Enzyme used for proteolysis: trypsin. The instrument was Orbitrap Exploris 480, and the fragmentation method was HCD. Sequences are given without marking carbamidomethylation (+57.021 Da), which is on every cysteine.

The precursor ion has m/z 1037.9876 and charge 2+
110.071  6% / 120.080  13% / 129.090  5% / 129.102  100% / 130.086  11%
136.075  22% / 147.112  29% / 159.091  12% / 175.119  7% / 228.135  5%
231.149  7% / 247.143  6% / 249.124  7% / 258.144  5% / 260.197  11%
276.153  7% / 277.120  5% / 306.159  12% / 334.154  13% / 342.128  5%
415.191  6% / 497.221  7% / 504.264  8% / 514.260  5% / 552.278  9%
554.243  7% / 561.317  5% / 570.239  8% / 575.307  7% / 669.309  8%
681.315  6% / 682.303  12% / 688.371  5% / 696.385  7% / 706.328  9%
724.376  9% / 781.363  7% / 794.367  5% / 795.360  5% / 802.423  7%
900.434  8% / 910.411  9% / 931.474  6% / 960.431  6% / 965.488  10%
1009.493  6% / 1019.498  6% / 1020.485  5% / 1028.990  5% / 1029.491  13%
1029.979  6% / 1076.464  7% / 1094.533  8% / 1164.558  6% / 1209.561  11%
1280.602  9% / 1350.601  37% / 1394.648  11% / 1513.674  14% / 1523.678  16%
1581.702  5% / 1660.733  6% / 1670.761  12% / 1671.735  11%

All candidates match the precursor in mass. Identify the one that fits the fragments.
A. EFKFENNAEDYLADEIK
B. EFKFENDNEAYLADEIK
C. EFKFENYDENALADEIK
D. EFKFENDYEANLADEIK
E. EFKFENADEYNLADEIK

Option E. Totals of matched b and y ions: 12 for A, 13 for B, 12 for C, 14 for D and 16 for E.

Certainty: 99%
Marked peaks: 147.112: y1, 260.197: y2, 504.264: y4, 575.307: y5, 802.423: y7, 965.488: y8, 1094.533: y9, 1209.561: y10, 1280.602: y11, 1394.648: y12, 1523.678: y13, 1670.761: y14, 277.120: b2, 552.278: b4, 681.315: b5, 795.360: b6, 129.102: y1-H2O, 130.086: y1-NH3, 249.124: a2, 1028.990: prec-H2O^2, 1029.491: prec-NH3^2, 120.080: immonium F, 136.075: immonium Y